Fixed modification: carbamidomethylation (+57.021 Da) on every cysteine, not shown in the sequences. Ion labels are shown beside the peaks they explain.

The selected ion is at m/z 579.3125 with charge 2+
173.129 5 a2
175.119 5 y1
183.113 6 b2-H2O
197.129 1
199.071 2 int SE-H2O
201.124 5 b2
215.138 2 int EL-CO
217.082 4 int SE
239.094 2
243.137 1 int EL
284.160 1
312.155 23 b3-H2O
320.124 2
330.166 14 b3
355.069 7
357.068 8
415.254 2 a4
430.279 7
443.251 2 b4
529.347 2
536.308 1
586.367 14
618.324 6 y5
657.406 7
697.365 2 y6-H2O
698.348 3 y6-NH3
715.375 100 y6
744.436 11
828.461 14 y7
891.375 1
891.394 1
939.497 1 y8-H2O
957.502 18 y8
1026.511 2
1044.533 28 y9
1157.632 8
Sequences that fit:
* ISELPSNLER | confident, 99%
PTMs: none
Formula: C49H84N14O18
Monoisotopic mass: 1156.6088 Da
Mass error: +1.4 ppm
Neutral mass: 1156.610 Da
Stretches of unproven order: S6-E9

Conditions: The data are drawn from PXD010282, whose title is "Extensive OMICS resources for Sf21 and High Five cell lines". Species in the dataset: Spodoptera frugiperda and Trichoplusia ni. Recorded for this sample: strain: High Five; material: cells; extract: tryptic peptides, high pH reversed-phase prefractionated; method: MaxQuant Andromeda peak list, HCD FTMS. Digestion enzyme: trypsin. Multiply charged fragments may be listed at their singly charged m/z, since the data were charge-deconvoluted.